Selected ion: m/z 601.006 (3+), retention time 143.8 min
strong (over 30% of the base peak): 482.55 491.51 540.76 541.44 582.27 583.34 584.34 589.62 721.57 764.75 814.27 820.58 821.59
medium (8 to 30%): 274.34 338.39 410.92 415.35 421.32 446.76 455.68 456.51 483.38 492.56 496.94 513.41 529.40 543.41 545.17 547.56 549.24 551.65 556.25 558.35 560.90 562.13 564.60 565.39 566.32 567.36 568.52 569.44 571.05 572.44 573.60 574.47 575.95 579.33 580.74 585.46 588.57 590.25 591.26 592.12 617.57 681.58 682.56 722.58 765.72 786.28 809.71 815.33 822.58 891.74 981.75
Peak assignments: 274.34 [y2]; 421.32 [y3]; 482.55 [b9-H2O++]; 491.51 [b9++]; 496.94 [y8++]; 540.76 [b10++]; 560.90 [y9++]; 568.52 [b5]; 617.57 [y10++]; 681.58 [b6]; 682.56 [b6 13C]; 721.57 [y5]; 722.58 [y5 13C]; 764.75 [b13++]; 809.71 [b7]; 814.27 [b14++]; 820.58 [y6]; 821.59 [y6 13C]; 891.74 [y7]; 981.75 [b9]
Ranked matches:
1. LVQNIIQTAVD(+57.02)QFVR [0.75]
2. something else [0.25]
Measured neutral mass: 1799.996 Da

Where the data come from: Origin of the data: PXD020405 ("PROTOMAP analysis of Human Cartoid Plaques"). The sample originates from Homo sapiens. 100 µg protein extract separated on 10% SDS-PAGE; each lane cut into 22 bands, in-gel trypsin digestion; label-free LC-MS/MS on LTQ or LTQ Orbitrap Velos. Conditions of this sample: material: carotid atherosclerotic plaque tissue; clinical group: carotid atherosclerosis; method: SDS-PAGE in-gel tryptic digest, label-free LC-MS/MS; fraction: gel band 1. The protease here was trypsin. Fragmentation was carried out by CID. Expect fragment mass errors of up to 0.5 m/z.